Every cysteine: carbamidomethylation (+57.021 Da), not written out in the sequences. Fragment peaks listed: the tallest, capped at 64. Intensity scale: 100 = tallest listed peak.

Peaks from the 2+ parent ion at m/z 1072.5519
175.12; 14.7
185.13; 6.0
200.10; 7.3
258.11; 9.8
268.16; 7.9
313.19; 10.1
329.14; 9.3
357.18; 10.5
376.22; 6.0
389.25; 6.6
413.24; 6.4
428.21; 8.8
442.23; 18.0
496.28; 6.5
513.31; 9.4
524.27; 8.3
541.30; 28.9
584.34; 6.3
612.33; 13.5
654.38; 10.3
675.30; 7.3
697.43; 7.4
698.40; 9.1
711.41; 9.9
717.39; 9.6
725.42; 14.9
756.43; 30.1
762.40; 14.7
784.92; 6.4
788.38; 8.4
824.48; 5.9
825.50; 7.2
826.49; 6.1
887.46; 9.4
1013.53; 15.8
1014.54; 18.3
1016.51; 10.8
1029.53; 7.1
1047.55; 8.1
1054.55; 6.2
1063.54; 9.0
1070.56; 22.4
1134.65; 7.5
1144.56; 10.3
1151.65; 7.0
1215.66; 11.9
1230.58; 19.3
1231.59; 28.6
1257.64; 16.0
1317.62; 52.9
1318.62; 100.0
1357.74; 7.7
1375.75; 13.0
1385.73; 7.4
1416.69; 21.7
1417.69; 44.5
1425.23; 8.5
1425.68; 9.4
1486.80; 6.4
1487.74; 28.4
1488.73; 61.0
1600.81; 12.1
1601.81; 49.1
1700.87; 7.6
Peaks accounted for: 175.12 = y1, 675.30 = y5, 788.38 = y6, 1016.51 = y8, 1144.56 = y9, 1385.73 = y11, 1486.80 = y12, 1601.81 = y13, 185.13 = b2, 887.46 = b9, 1257.64 = b12, 1063.54 = precursor-H2O++
Sequences that fit:
1) LAASEADTKLQEVLQENER: strong
Modifications: none
Monoisotopic mass: 2143.0757 Da
Precursor error: +6.3 ppm
Bonds covered: 11 of 18
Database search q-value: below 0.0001
Measured neutral mass: 2143.089 Da

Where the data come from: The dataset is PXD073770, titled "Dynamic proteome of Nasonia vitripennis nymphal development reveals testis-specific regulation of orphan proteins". Organism of origin: Nasonia vitripennis. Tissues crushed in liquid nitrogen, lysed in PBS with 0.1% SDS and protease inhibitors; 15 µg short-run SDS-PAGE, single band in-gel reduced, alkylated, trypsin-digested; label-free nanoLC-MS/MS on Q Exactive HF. Protein digestion was performed with trypsin. MS used: Q Exactive HF.